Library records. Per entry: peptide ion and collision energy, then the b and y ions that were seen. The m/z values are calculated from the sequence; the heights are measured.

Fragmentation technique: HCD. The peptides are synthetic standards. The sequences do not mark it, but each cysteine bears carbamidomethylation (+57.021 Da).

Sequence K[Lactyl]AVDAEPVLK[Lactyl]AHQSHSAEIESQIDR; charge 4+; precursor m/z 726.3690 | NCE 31
mz 175.119 intens 63 = y1
mz 266.148 intens 1 = y4^2
mz 272.160 intens 100 = b2
mz 290.146 intens 5 = y2
mz 371.229 intens 30 = b3
mz 392.198 intens 7 = b7^2
mz 486.256 intens 20 = b4
mz 511.275 intens 4 = b13^3
mz 531.289 intens 9 = y4
mz 540.286 intens 1 = b14^3
mz 557.293 intens 19 = b5
mz 614.983 intens 10 = b16^3
mz 618.321 intens 40 = y5
mz 642.813 intens 12 = y11^2
mz 686.329 intens 19 = y12^2
mz 686.336 intens 19 = b6
mz 739.713 intens 43 = y19^3
mz 747.363 intens 27 = y6
mz 750.358 intens 10 = y13^2
mz 783.388 intens 19 = b7
mz 818.887 intens 32 = y14^2
mz 844.749 intens 8 = y22^3
mz 854.406 intens 22 = y15^2
mz 860.447 intens 15 = y7
mz 878.455 intens 28 = b15^2
mz 882.457 intens 6 = b8
mz 954.464 intens 47 = y16^2
mz 989.490 intens 43 = y8
mz 1011.006 intens 70 = y17^2
mz 1060.527 intens 9 = y9
mz 1060.540 intens 9 = y18^2
mz 1109.067 intens 98 = y19^2
mz 1147.559 intens 4 = y10
mz 1173.588 intens 9 = y20^2
mz 1195.657 intens 3 = b10
mz 1250.619 intens 3 = b22^2
mz 1284.618 intens 2 = y11
mz 1371.650 intens 3 = y12
mz 1636.767 intens 1 = y14
mz 1707.804 intens 3 = y15

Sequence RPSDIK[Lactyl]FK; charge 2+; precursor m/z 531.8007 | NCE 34
mz 147.113 intens 47 = y1
mz 254.161 intens 3 = b2
mz 294.181 intens 61 = y2
mz 385.214 intens 8 = b6^2
mz 453.750 intens 7 = y7^2
mz 456.220 intens 66 = b4
mz 458.748 intens 1 = b7^2
mz 494.297 intens 14 = y3
mz 569.304 intens 44 = b5
mz 607.381 intens 22 = y4
mz 722.408 intens 1 = y5
mz 769.420 intens 100 = b6
mz 809.440 intens 5 = y6
mz 906.493 intens 20 = y7
mz 916.489 intens 41 = b7

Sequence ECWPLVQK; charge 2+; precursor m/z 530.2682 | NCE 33
mz 147.113 intens 16 = y1
mz 244.166 intens 2 = y4^2
mz 275.171 intens 17 = y2
mz 290.081 intens 29 = b2
mz 292.692 intens 6 = y5^2
mz 374.240 intens 22 = y3
mz 385.732 intens 2 = y6^2
mz 465.747 intens 1 = y7^2
mz 476.160 intens 2 = b3
mz 487.324 intens 10 = y4
mz 573.213 intens 1 = b4
mz 584.377 intens 100 = y5
mz 686.297 intens 6 = b5
mz 770.456 intens 37 = y6
mz 930.487 intens 1 = y7

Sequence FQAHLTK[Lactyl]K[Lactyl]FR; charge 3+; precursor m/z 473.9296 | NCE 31
mz 175.119 intens 73 = y1
mz 242.619 intens 3 = b4^2
mz 261.655 intens 2 = y3^2
mz 276.134 intens 67 = b2
mz 299.161 intens 1 = b5^2
mz 322.187 intens 68 = y2
mz 347.171 intens 5 = b3
mz 349.685 intens 3 = b6^2
mz 361.713 intens 14 = y4^2
mz 468.779 intens 3 = y6^2
mz 484.230 intens 20 = b4
mz 522.303 intens 73 = y3
mz 537.309 intens 93 = y7^2
mz 572.827 intens 50 = y8^2
mz 636.857 intens 19 = y9^2
mz 698.362 intens 5 = b6
mz 722.420 intens 68 = y4
mz 823.467 intens 93 = y5
mz 898.478 intens 1 = b7
mz 936.551 intens 100 = y6
mz 1073.610 intens 9 = y7
mz 1098.594 intens 2 = b8

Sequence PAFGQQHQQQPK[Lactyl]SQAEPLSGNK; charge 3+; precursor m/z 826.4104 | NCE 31
mz 147.113 intens 18 = y1
mz 169.097 intens 73 = b2
mz 261.156 intens 11 = y2
mz 308.177 intens 3 = y6^2
mz 316.166 intens 12 = b3
mz 318.177 intens 18 = y3
mz 405.209 intens 32 = y4
mz 447.714 intens 16 = b8^2
mz 472.246 intens 7 = y9^2
mz 501.246 intens 18 = b5
mz 511.744 intens 40 = b9^2
mz 518.293 intens 6 = y5
mz 575.773 intens 70 = b10^2
mz 615.346 intens 100 = y6
mz 624.299 intens 18 = b11^2
mz 629.304 intens 7 = b6
mz 664.346 intens 50 = y12^2
mz 724.357 intens 12 = b12^2
mz 728.376 intens 76 = y13^2
mz 744.389 intens 23 = y7
mz 766.363 intens 34 = b7
mz 767.873 intens 26 = b13^2
mz 815.426 intens 47 = y8
mz 831.903 intens 3 = b14^2
mz 867.421 intens 10 = b15^2
mz 894.422 intens 29 = b8
mz 924.964 intens 12 = y16^2
mz 931.943 intens 4 = b16^2
mz 943.484 intens 17 = y9
mz 988.993 intens 2 = y17^2
mz 1022.480 intens 22 = b9
mz 1030.516 intens 80 = y10
mz 1053.022 intens 2 = y18^2
mz 1081.533 intens 8 = y19^2
mz 1150.539 intens 61 = b10
mz 1155.067 intens 7 = y20^2
mz 1166.059 intens 3 = b21^2
mz 1190.586 intens 20 = y21^2
mz 1230.632 intens 9 = y11
mz 1247.592 intens 2 = b11
mz 1327.685 intens 55 = y12
mz 1447.708 intens 2 = b12
mz 1455.744 intens 2 = y13
mz 1862.878 intens 2 = b16

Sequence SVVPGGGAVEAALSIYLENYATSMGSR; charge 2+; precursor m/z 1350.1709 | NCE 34
mz 175.119 intens 47 = y1
mz 187.108 intens 74 = b2
mz 262.151 intens 33 = y2
mz 638.293 intens 35 = y6
mz 986.436 intens 65 = y9
mz 1115.479 intens 45 = y10
mz 1228.563 intens 58 = y11
mz 1391.626 intens 100 = y12
mz 1591.742 intens 56 = y14

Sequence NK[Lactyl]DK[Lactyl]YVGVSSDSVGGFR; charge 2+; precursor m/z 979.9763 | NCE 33
mz 175.119 intens 10 = y1
mz 315.166 intens 39 = b2
mz 322.187 intens 2 = y2
mz 379.209 intens 3 = y3
mz 430.193 intens 26 = b3
mz 436.230 intens 12 = y4
mz 535.299 intens 4 = y5
mz 622.331 intens 32 = y6
mz 630.309 intens 21 = b4
mz 737.358 intens 4 = y7
mz 765.383 intens 4 = y14^2
mz 793.373 intens 8 = b5
mz 824.390 intens 10 = y8
mz 892.441 intens 4 = b6
mz 911.422 intens 47 = y9
mz 949.463 intens 2 = b7
mz 1010.490 intens 12 = y10
mz 1048.531 intens 1 = b8
mz 1067.512 intens 100 = y11
mz 1166.580 intens 52 = y12
mz 1329.643 intens 36 = y13
mz 1529.759 intens 13 = y14
mz 1644.786 intens 16 = y15

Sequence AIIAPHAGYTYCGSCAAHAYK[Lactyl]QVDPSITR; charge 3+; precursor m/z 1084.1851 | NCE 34
mz 175.119 intens 15 = y1
mz 185.128 intens 20 = b2
mz 298.213 intens 18 = b3
mz 573.336 intens 100 = y5
mz 688.362 intens 7 = y6
mz 915.489 intens 8 = y8
mz 1115.605 intens 6 = y9
mz 1278.669 intens 11 = y10
mz 1349.706 intens 11 = y11
mz 1486.765 intens 9 = y12

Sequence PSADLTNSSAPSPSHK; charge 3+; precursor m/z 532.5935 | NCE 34
mz 147.113 intens 12 = y1
mz 185.092 intens 16 = b2
mz 256.129 intens 4 = b3
mz 278.148 intens 1 = y5^2
mz 284.172 intens 12 = y2
mz 326.674 intens 28 = y6^2
mz 362.193 intens 3 = y7^2
mz 371.156 intens 29 = b4
mz 371.204 intens 3 = y3
mz 468.257 intens 49 = y4
mz 484.240 intens 22 = b5
mz 555.289 intens 18 = y5
mz 585.288 intens 13 = b6
mz 652.341 intens 100 = y6
mz 699.331 intens 11 = b7
mz 723.378 intens 17 = y7
mz 786.363 intens 3 = b8
mz 810.410 intens 14 = y8
mz 873.395 intens 2 = b9
mz 897.442 intens 7 = y9
mz 944.432 intens 1 = b10
mz 1011.485 intens 3 = y10
mz 1112.533 intens 2 = y11

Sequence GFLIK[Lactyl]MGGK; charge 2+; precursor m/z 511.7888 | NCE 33
mz 147.113 intens 30 = y1
mz 205.097 intens 35 = b2
mz 318.181 intens 15 = b3
mz 438.736 intens 5 = b8^2
mz 592.312 intens 55 = y5
mz 705.396 intens 100 = y6
mz 818.480 intens 27 = y7

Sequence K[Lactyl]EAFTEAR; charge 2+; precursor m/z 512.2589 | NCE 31
mz 175.119 intens 33 = y1
mz 246.156 intens 22 = y2
mz 330.166 intens 31 = b2
mz 401.203 intens 23 = b3
mz 476.246 intens 19 = y4
mz 548.271 intens 3 = b4
mz 623.315 intens 31 = y5
mz 694.352 intens 100 = y6
mz 778.362 intens 1 = b6
mz 823.394 intens 32 = y7

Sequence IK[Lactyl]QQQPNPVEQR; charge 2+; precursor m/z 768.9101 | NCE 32
mz 175.119 intens 22 = y1
mz 303.178 intens 24 = y2
mz 314.207 intens 45 = b2
mz 420.222 intens 5 = y7^2
mz 432.220 intens 17 = y3
mz 442.266 intens 25 = b3
mz 484.251 intens 1 = y8^2
mz 531.289 intens 3 = y4
mz 548.281 intens 1 = y9^2
mz 553.304 intens 2 = b9^2
mz 570.325 intens 10 = b4
mz 628.341 intens 22 = y5
mz 698.383 intens 7 = b5
mz 712.368 intens 1 = y11^2
mz 742.384 intens 8 = y6
mz 795.436 intens 2 = b6
mz 839.437 intens 100 = y7
mz 909.479 intens 1 = b7
mz 967.496 intens 22 = y8
mz 1095.554 intens 25 = y9
mz 1223.613 intens 29 = y10
mz 1234.643 intens 1 = b10
mz 1423.729 intens 1 = y11

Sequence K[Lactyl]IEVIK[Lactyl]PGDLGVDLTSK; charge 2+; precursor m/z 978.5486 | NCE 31
mz 147.113 intens 3 = y1
mz 234.145 intens 7 = y2
mz 314.207 intens 58 = b2
mz 335.193 intens 7 = y3
mz 443.250 intens 66 = b3
mz 448.277 intens 8 = y4
mz 542.318 intens 47 = b4
mz 551.293 intens 1 = y11^2
mz 563.304 intens 12 = y5
mz 647.866 intens 1 = b11^2
mz 651.351 intens 4 = y12^2
mz 655.403 intens 14 = b5
mz 662.372 intens 3 = y6
mz 719.393 intens 12 = y7
mz 811.456 intens 1 = b14^2
mz 832.477 intens 14 = y8
mz 855.519 intens 8 = b6
mz 947.504 intens 2 = y9
mz 952.571 intens 1 = b7
mz 1004.526 intens 5 = y10
mz 1009.593 intens 1 = b8
mz 1101.579 intens 100 = y11
mz 1124.620 intens 1 = b9
mz 1301.695 intens 27 = y12
mz 1414.779 intens 15 = y13
mz 1513.847 intens 5 = y14
mz 1642.890 intens 6 = y15
mz 1755.974 intens 1 = y16